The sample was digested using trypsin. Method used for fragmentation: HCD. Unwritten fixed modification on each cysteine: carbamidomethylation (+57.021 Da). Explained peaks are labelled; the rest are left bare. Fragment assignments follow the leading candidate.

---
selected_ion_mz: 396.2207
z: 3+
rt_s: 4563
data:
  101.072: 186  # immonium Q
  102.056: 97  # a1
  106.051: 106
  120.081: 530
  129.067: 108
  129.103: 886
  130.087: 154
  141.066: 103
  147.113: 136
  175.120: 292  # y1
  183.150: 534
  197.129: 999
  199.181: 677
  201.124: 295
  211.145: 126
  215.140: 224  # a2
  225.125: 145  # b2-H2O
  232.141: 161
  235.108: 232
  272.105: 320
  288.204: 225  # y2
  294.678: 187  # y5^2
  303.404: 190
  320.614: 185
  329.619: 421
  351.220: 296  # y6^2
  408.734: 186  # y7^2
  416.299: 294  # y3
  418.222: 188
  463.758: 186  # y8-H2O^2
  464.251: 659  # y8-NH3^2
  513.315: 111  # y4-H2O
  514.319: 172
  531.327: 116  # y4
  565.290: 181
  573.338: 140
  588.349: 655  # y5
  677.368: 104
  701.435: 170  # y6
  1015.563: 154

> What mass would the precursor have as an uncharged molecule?
1185.640 Da, obtained as 3 × (m/z − 1.00728).

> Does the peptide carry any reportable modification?
Negative.

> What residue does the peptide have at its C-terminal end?
The residue is arginine (R).

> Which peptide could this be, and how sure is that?
ELQDLGDKLR
Probability correct: 99%

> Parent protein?
Lon protease homolog, mitochondrial (Lon, Q7KUT2), residues 165 to 174.

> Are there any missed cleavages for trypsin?
1 missed, following K8.